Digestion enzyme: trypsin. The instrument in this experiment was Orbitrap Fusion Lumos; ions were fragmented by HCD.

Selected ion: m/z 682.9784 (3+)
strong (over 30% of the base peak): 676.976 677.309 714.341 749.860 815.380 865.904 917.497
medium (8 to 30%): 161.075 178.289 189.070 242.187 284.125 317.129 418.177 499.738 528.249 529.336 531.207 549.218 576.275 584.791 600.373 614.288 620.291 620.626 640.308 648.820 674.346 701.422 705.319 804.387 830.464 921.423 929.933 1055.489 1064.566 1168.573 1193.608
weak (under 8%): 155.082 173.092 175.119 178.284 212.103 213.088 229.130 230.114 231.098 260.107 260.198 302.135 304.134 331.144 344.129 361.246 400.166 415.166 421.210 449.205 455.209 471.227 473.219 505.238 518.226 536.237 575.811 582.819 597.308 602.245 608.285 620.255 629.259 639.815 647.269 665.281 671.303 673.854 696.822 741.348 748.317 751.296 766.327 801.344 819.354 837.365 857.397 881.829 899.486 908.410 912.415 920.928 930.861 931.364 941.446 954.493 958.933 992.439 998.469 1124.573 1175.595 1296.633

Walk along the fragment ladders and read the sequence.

Precursor m/z 682.9784 at 3+ works out to 2045.913 Da neutral mass.

y series, C-terminal residue first, counted from water plus a proton (19.018):
y1 175.119: +156.101 = R
y 505.238: +330.119 = a gap, left open
y 576.275: +71.037 = A
y 705.319: +129.044 = E
y 804.387: +99.068 = V
y 941.446: +137.059 = H
y 998.469: +57.023 = G
y 1055.489: +57.020 = G
y 1168.573: +113.084 = L/I
y 1296.633: +128.060 = Q
What remains between the final y ion and the whole peptide (MH+)? 750.29 = a gap, left open

b ions: N-terminus first, starting mass one proton (1.007):
b2 189.070: +188.063 = a gap that may be G + M, or S + T (this step gives no order)
b3 317.129: +128.059 = Q
b4 418.177: +101.048 = T
b5 549.218: +131.041 = M
b6 620.255: +71.037 = A
b7 751.296: +131.041 = M
b9 992.439: +241.143 = a gap that may be L/I + Q (this step gives no order)

What the steps support is [188.063]QTMAMQLGGHVEA[330.119]R; they leave the rest open. I and L are not distinguished.

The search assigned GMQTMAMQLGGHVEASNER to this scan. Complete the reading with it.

The gap of 188.063 is GM, calculated 188.062.
The gap of 330.119 is SNE, calculated 330.118.
The whole peptide comes to 2045.908 Da, against 2045.913 measured.

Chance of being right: 99%
Explained peaks: 161.08 is a2 | 175.12 is y1 | 189.07 is b2 | 212.10 is int(QT-18) | 230.11 is int(QT) | 260.11 is int(MQ) | 304.13 is int(TMA) | 317.13 is b3 | 331.14 is int(AMQ) | 400.17 is b4-18 | 418.18 is b4 | 471.23 is y8(2+) | 499.74 is y9(2+) | 505.24 is y4 | 528.25 is y10(2+) | 531.21 is b5-18 | 549.22 is b5 | 576.28 is y5 | 584.79 is y11(2+) | 602.25 is b6-18 | 620.26 is b6 | 620.29 is y17(3+) | 620.63 is y17(3+) 13C | 639.82 is y12-18(2+) | 640.31 is y12-17(2+) | 648.82 is y12(2+) | 676.98 is prec-18(3+) | 677.31 is prec-17(3+) | 705.32 is y6 | 714.34 is y13(2+) | 741.35 is y14-17(2+) | 749.86 is y14(2+) | 751.30 is b7 | 804.39 is y7 | 815.38 is y15(2+) | 857.40 is y16-17(2+) | 865.90 is y16(2+) | 920.93 is y17-18(2+) | 921.42 is y17-17(2+) | 929.93 is y17(2+) | 941.45 is y8 | 992.44 is b9 | 998.47 is y9 | 1055.49 is y10 | 1168.57 is y11 | 1296.63 is y12